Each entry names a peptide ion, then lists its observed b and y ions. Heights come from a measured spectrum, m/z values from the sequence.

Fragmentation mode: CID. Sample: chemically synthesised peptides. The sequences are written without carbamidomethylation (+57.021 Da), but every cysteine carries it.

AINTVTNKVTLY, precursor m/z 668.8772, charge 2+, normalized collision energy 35
295.165 27 y2
299.171 3 b3
369.213 2 y6^2
396.213 13 y3
400.219 5 b4
421.740 1 b8^2
471.274 7 b9^2
495.281 5 y4
499.287 34 b5
519.795 25 y9^2
521.798 59 b10^2
576.817 7 y10^2
578.340 100 b11^2
600.335 5 b6
623.376 3 y5
633.359 1 y11^2
714.378 2 b7
737.419 7 y6
838.467 74 y7
842.473 8 b8
937.535 7 y8
941.541 48 b9
1038.583 9 y9
1042.589 79 b10
1152.626 3 y10
1155.673 23 b11
1265.710 1 y11

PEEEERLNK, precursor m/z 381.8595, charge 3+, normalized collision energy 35
131.081 1 y2^2
147.113 10 y1
227.103 17 b2
261.156 3 y2
265.674 11 y4^2
330.195 86 y5^2
356.145 16 b3
374.240 11 y3
385.669 5 b6^2
394.717 8 y6^2
442.211 10 b7^2
459.238 100 y7^2
485.188 29 b4
523.759 65 y8^2
530.341 8 y4
614.230 3 b5
659.383 1 y5
770.332 1 b6
788.426 2 y6
883.416 2 b7

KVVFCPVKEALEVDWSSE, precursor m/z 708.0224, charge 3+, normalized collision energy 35
228.171 1 b2
235.092 12 y2
322.124 9 y3
327.239 1 b3
366.199 1 b6^2
474.307 2 b4
479.781 1 b8^2
508.204 4 y4
544.302 1 b9^2
579.821 8 b10^2
623.231 23 y5
634.338 23 b5
636.363 21 b11^2
696.338 100 y12^2
700.884 4 b12^2
722.299 5 y6
731.391 1 b6
744.864 3 y13^2
750.418 73 b13^2
807.932 24 b14^2
824.880 2 y14^2
830.459 3 b7
851.342 7 y7
898.414 2 y15^2
900.971 58 b15^2
944.487 69 b16^2
947.948 2 y16^2
958.554 1 b8
964.426 1 y8
988.003 61 b17^2
997.482 4 y17^2
1035.463 1 y9
1087.597 1 b9
1164.505 1 y10